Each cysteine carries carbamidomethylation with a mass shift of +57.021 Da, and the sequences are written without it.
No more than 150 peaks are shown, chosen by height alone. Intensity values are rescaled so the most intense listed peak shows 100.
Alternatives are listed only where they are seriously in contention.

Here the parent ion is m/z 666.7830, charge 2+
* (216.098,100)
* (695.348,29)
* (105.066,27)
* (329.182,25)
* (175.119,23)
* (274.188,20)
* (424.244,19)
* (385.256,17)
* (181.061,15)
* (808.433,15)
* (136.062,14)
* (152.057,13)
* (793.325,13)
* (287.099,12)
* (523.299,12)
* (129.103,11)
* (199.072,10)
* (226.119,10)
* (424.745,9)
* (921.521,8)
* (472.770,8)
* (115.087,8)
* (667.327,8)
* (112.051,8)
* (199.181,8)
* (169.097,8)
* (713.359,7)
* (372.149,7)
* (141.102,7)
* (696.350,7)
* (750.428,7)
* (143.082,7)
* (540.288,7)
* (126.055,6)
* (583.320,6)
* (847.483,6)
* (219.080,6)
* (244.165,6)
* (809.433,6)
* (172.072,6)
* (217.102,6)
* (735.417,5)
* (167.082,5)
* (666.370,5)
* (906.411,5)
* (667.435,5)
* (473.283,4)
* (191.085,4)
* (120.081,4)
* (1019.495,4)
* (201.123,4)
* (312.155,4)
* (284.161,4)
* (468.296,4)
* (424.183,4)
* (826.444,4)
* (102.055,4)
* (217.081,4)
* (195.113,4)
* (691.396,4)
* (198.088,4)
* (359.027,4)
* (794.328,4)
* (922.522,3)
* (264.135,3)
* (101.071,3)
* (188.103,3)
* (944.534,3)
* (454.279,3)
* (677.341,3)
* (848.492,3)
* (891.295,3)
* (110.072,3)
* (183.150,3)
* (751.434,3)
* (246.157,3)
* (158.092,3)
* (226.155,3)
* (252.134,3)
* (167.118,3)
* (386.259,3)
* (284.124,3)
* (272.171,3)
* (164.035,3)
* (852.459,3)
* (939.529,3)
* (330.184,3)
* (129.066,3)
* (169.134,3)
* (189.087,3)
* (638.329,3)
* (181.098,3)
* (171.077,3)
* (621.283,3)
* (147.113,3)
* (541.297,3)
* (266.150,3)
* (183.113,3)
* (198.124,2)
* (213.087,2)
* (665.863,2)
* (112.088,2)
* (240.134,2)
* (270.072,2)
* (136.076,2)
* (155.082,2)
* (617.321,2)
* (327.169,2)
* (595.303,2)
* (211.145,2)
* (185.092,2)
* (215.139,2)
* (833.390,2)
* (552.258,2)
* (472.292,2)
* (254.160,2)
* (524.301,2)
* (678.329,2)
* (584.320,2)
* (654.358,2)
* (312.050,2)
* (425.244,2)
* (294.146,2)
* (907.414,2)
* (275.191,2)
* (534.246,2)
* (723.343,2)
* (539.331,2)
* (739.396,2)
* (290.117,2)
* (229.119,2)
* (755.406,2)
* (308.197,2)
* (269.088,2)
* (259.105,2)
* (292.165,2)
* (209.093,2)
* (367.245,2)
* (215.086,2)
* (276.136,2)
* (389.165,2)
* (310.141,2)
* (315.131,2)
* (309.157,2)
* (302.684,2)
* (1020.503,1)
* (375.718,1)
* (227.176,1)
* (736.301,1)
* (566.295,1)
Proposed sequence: SQLIGDS[+79.9663]S[+79.9663]PIR
Match confidence: 0.99
Elemental formula: C49H87N15O24P2 | Theoretical neutral mass: 1331.5524 Da | Cleavages seen: 6 of 10 | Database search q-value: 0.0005 | Source protein: DNA replication licensing factor MCM4 (NCU02539, Q7SHS5) | Position in protein: 104-114 | Organism: Neurospora crassa
Fragment assignments: {"216.098": "b2", "329.182": "b3", "175.119": "y1", "385.256": "y3", "793.325": "y7-H3PO4", "199.072": "b2-NH3", "217.102": "b2 M+1", "906.411": "y8-H3PO4", "1019.495": "y9-H3PO4", "312.155": "b3-NH3", "198.088": "b2-H2O", "794.328": "y7-H3PO4 M+1", "101.071": "imm(Q)", "188.103": "a2", "454.279": "y4-H3PO4", "891.295": "y7", "158.092": "y1-NH3", "386.259": "y3 M+1", "330.184": "b3 M+1", "112.088": "imm(R-NH3)", "552.258": "y4", "907.414": "y8-H3PO4 M+1", "534.246": "y4-H2O", "367.245": "y3-H2O", "1020.503": "y9-H3PO4 M+1", "736.301": "y6-H3PO4"}

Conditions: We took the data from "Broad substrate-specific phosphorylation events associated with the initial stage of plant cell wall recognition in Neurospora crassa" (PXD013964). organism=Neurospora crassa. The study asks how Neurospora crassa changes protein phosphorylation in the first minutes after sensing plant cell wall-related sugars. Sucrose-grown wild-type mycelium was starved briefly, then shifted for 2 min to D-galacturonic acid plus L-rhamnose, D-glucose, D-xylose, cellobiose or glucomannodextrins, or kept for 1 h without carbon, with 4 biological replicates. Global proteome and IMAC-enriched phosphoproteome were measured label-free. Conditions of this sample: strain: FGSC 2489; genotype: wild type; medium: Vogel's salts, pre-grown on 2% sucrose; treatment: D-glucose; dose: 2 mM; time: 2 minute; extract: IMAC phosphopeptide enrichment. Proteolytic enzyme: trypsin. The instrument in this experiment was Q Exactive.